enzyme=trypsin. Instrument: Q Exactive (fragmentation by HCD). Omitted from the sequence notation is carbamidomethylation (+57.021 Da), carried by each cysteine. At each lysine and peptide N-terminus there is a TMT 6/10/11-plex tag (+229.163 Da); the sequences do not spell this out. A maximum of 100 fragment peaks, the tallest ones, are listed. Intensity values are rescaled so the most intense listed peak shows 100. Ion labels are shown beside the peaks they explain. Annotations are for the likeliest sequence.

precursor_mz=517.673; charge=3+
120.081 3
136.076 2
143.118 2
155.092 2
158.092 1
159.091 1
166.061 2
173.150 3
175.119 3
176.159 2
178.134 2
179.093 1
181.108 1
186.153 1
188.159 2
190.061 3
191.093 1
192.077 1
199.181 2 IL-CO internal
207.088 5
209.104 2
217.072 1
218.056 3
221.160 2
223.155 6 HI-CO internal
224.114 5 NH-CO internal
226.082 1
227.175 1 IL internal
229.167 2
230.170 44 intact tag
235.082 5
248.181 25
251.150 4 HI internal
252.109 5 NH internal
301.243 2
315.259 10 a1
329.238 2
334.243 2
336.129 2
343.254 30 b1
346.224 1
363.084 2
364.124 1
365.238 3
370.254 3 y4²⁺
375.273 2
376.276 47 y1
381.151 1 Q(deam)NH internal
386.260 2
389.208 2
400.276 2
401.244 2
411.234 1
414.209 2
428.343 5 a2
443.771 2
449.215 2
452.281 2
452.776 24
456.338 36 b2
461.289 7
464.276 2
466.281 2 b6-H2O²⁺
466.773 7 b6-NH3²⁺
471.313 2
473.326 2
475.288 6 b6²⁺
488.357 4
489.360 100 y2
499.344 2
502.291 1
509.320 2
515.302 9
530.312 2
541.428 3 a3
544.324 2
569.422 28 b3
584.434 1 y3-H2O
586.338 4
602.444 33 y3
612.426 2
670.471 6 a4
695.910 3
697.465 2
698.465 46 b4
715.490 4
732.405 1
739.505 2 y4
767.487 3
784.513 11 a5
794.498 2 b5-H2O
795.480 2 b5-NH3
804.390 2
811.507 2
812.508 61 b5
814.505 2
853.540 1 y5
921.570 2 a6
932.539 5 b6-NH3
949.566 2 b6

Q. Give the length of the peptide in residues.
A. A total of 9 residues.

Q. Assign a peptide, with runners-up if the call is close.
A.
1. LILQ(deam)NHILK | 98%

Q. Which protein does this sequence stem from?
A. Periostin (POSTN, Q15063), residues 427 to 435.